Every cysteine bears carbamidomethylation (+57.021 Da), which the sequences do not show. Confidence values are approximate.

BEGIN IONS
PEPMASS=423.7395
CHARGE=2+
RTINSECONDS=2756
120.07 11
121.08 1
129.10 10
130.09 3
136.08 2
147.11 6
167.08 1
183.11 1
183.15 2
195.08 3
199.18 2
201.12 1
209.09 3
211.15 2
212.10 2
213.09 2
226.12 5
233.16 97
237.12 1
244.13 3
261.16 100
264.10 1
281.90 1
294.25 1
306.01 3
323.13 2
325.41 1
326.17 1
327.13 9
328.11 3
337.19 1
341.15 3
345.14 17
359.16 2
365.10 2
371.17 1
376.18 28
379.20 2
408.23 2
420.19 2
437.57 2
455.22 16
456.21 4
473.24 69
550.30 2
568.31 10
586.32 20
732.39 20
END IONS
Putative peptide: FLLPNN(deam)K
How sure: 0.90
Next best: FLLPN(deam)NK 0.05
Modifications: deamidation on N6
Chemical formula: C40H63N9O11
Intensity explained: 79%
Measured neutral mass: 845.464 Da
Order not fixed by the main ion series: F1-L2, N5-N6
Fragment ions under the best match: 147.11 = y1, 376.18 = y3, 473.24 = y4, 237.12 = y4²⁺, 586.32 = y5, 261.16 = b2, 129.10 = y1-H2O, 130.09 = y1-NH3, 244.13 = y2-H2O, 359.16 = y3-NH3, 455.22 = y4-H2O, 456.21 = y4-NH3, 568.31 = b5-NH3, 233.16 = a2, 183.15 = internal LP-CO, 211.15 = internal LP, 212.10 = internal PN, 327.13 = internal PNN(deam)

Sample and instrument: Taxon: Plasmodium falciparum 3D7. Recorded for this sample: strain: 3D7; material: schizont-stage parasites (saponin-lysed infected erythrocytes); treatment: vehicle (DMSO); time: 11 hours labelling, 34 to 45 hours post-invasion; medium: RPMI 1640 with Albumax II; extract: YnMyr-labelled proteins, neutravidin enriched. Peptides were generated by digestion with trypsin. The instrument used was Q Exactive.